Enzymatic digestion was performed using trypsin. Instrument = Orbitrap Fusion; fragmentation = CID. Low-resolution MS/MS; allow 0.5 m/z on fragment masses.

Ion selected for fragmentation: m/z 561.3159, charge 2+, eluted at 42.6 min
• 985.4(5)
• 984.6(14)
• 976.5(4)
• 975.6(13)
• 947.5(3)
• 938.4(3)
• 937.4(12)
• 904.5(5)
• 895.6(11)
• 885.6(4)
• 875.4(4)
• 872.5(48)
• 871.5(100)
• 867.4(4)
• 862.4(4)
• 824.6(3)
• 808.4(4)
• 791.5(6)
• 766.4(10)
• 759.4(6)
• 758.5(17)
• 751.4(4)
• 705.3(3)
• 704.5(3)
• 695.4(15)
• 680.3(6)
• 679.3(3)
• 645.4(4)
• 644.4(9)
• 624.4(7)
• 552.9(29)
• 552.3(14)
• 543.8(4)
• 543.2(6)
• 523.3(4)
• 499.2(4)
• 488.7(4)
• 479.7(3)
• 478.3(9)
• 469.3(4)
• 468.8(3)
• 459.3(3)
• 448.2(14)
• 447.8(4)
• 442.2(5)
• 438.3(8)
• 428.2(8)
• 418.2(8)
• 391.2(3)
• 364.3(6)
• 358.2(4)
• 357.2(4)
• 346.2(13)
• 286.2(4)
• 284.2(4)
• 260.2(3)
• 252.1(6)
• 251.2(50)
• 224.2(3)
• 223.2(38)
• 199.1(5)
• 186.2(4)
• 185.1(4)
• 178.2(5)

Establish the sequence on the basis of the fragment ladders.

Neutral mass 1120.617 Da (precursor m/z 561.3159, 2+).

y-ion ladder, read starting at the C-terminus, from H2O plus a proton (19.018):
y ion 418.2: +399.2 = an unread stretch
y ion 644.4: +226.2 = possibly E + P, or L/I + L/I (order not shown)
y ion 758.5: +114.1 = N
y ion 871.5: +113.0 = L/I
y ion 984.6: +113.1 = L/I
Whole peptide (MH+) minus the last y ion: 137.0 = H

b series, reading in from the N-terminus, initial value a proton (1.007):
b2 251.2: +250.2 = possibly H + L/I, or S + Y (order not shown)
b3 364.3: +113.1 = L/I
b4 478.3: +114.0 = N
b6 704.5: +226.2 = possibly E + P, or L/I + L/I (order not shown)
b7 791.5: +87.0 = S
b8 904.5: +113.0 = L/I
b9 975.6: +71.1 = A
From the end of the b ladder to the whole peptide (MH+, less water): 128.0 = K/Q

Sequence with mass gaps: HLLN[226.2 Da]SLA(K/Q). I and L are not distinguished.

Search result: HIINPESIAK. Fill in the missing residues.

Gap 226.2 -> PE (226.095)
The peptide's calculated mass is 1120.624 Da.

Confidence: 99%
Fragment ions:
223.2 a2
251.2 b2
346.2 b3-H2O
364.3 b3
418.2 y4
478.3 b4
552.3 precursor-H2O++
644.4 y6
645.4 y6 iso1
704.5 b6
758.5 y7
759.4 y7 iso1
791.5 b7
871.5 y8
872.5 y8 iso1
904.5 b8
975.6 b9
976.5 b9 iso1
984.6 y9
985.4 y9 iso1